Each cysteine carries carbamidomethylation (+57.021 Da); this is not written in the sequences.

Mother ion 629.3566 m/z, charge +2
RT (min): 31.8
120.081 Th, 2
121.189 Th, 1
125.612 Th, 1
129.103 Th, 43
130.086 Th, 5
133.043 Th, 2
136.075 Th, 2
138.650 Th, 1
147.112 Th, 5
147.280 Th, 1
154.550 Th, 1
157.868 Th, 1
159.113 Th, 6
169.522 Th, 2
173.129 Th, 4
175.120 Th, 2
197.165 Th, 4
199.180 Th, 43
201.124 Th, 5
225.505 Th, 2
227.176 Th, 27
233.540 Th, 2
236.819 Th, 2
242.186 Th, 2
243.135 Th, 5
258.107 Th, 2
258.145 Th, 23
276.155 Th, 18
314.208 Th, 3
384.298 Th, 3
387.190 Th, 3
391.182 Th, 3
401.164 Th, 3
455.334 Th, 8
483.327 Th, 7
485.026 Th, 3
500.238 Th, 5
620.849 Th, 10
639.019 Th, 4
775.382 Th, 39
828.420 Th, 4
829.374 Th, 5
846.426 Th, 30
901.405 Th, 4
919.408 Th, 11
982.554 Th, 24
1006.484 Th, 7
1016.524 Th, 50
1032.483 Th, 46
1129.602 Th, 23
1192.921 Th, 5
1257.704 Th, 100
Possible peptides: {"KLGLAPSSIDEK": 0.99}
Modified residues: none
Molecular formula: C55H96N14O19
Monoisotopic mass: 1256.6976 Da
Precursor error: +0.8 ppm
Backbone bonds with an ion: 7 of 11
Species: Plasmodium falciparum
Precursor neutral mass: 1256.699 Da
Fragment ions:
129.10  y1-H2O
130.09  y1-NH3
147.11  y1
242.19  b2
258.15  y2-H2O
276.16  y2
391.18  y3
455.33  a5
483.33  b5
500.24  internal PSSID
775.38  y7
846.43  y8
982.55  b10
1016.52  y10
1129.60  y11
1257.70  parent

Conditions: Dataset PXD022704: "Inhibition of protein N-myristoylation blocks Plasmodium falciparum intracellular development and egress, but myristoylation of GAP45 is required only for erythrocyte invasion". Sample from Plasmodium falciparum 3D7. Conditions of this sample: strain: 3D7; material: schizont-stage parasites (saponin-lysed infected erythrocytes); treatment: vehicle (DMSO); time: 11 hours labelling, 34 to 45 hours post-invasion; medium: RPMI 1640 with Albumax II; extract: YnMyr-labelled proteins, neutravidin enriched. Proteins were subjected to digestion with trypsin. Measured on Q Exactive.